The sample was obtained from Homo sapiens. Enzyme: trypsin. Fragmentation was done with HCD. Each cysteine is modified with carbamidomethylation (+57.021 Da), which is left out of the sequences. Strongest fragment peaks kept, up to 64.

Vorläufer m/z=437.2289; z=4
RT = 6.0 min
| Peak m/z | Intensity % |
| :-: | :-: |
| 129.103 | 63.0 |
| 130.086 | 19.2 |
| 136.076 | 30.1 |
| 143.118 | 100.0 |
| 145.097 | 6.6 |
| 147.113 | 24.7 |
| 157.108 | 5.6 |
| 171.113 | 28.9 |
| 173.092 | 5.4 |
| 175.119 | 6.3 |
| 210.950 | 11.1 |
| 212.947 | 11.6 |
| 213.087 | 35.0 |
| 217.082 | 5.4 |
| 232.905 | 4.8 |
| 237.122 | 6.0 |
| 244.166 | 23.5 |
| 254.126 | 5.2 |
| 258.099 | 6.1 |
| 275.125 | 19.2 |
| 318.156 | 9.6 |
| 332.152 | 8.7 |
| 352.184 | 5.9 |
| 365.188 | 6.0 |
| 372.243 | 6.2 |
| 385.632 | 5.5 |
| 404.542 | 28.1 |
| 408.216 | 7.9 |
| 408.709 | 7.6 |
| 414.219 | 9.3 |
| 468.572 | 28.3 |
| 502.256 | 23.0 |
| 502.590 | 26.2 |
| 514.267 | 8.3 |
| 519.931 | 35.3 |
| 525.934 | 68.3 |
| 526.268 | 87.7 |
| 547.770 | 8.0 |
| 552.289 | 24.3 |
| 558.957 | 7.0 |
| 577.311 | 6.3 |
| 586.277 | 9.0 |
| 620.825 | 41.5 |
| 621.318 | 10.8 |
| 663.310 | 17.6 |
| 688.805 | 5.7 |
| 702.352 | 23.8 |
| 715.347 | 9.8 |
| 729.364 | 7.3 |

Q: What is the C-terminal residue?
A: Lysine, K.

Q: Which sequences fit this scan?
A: AVATYHANTEREQKK
Probability correct: 99%

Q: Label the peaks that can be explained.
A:
- 147.113: y1
- 552.289: y9(2+)
- 620.825: y10(2+)
- 414.219: y10(3+)
- 702.352: y11(2+)
- 468.572: y11(3+)
- 502.256: y12(3+)
- 525.934: y13(3+)
- 558.957: y14(3+)
- 171.113: b2
- 129.103: y1-H2O
- 130.086: y1-NH3
- 663.310: b12-H2O(2+)
- 143.118: a2
- 145.097: internal AT-CO
- 173.092: internal AT
- 136.076: Y immonium
- 502.590: y12(3+)+i
- 526.268: y13(3+)+i

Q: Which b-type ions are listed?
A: b2.

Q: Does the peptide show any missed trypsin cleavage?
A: 2, namely after R11 and K14.

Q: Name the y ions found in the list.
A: y1, y9, y10, y11, y12, y13 and y14.

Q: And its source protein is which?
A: SWI/SNF-related matrix-associated actin-dependent regulator of chromatin subfamily A member 4 (SMARCA4, P51532), residues 503 to 517.